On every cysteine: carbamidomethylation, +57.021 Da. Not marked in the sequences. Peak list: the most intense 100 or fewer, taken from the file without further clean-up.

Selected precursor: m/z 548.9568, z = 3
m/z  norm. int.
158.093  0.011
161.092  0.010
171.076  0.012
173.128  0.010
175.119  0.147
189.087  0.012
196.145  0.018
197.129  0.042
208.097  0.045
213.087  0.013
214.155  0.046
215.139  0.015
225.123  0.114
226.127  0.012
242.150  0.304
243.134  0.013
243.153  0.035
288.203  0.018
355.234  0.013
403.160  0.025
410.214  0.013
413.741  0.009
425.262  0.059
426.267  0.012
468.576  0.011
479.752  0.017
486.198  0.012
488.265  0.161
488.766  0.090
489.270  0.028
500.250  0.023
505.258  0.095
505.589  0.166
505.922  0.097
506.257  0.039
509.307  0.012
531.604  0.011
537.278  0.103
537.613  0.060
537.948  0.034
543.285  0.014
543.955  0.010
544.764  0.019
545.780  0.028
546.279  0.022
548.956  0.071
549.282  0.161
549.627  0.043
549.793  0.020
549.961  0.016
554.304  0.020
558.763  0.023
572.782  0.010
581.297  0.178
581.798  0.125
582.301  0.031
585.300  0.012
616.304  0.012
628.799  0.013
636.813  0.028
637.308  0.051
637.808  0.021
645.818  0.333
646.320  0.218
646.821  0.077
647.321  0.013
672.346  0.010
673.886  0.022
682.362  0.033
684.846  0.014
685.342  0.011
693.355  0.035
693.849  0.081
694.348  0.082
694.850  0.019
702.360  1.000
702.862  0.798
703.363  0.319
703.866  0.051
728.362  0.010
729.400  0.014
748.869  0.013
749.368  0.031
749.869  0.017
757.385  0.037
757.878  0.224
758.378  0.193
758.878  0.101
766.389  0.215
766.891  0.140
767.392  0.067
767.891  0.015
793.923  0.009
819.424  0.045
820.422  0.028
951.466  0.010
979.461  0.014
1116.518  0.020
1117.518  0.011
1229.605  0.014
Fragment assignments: y1+ +R (175.119), y2+ +I (288.203), y3+ +H (425.262), y4+ +E (554.304), y5+ +Q (682.362), y6+ +H (819.424), y6++ (410.214), y7++ +R (488.265), y8++ +D (545.780), y9++ +A (581.297), y10++ +Q[Deamidated] (645.818), y11++ +L (702.360), y11+++ (468.576), y12++ +Q (766.389), b2+ +LQ (242.150), b3+ +L (355.234), y1-NH3+ (158.093), y4-NH3+ (537.278), y7-NH3++ (479.752), y9-NH3++ (572.782), y10-H2O++ (636.813), y10-NH3++ (637.308), y11-H2O++ (693.355), y11-NH3++ (693.849), y12-H2O++ (757.385), y12-NH3++ (757.878), b2-NH3+ (225.123), a2+ (214.155), precursor-NH3+++ (543.285), precursor+++ (548.956), internal LQ[Deamidated]-CO (215.139), internal LQ[Deamidated] (243.134), b2-NH3+ iso1 (226.127), b2+ iso1 (243.153), y3+ iso1 (426.267), y7++ iso1 (488.766), y7++ iso2 (489.270), y8++ iso1 (546.279), y9++ iso1 (581.798), y9++ iso2 (582.301), y10-NH3++ iso1 (637.808), y10++ iso1 (646.320), y10++ iso2 (646.821), y10++ iso3 (647.321), y11-NH3++ iso1 (694.348), y11-NH3++ iso2 (694.850), y11++ iso1 (702.862), y11++ iso2 (703.363), y11++ iso3 (703.866), y12-NH3++ iso1 (758.378), y12-NH3++ iso2 (758.878), y12++ iso1 (766.891), y12++ iso2 (767.392), y12++ iso3 (767.891), y6+ iso1 (820.422)
Rank 1: LQLQ[Deamidated]ADRHQEHIR
Probability correct: 99%
Other contenders: none close
Chemical formula: C69H113N25O22 | Precursor error: -0.4 ppm | Share of listed intensity explained: 82% | Bonds covered: 12 of 12 | Species: Homo sapiens

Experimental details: Sample source (organism): Homo sapiens. Crosslinking mass spectrometry of purified recombinant human MRE11-RAD50-NBS1 (MRN) complex bound to DNA in the presence of ATM, to support cryo-EM structural models of DNA end sensing. One crosslinked gel sample was injected twice with two stepped collision energy settings. Protein digestion was performed with trypsin. MS/MS acquired on Orbitrap Exploris 480. Peaks come from MaxQuant's processed lists, in which most multiply charged fragments are given as 1+.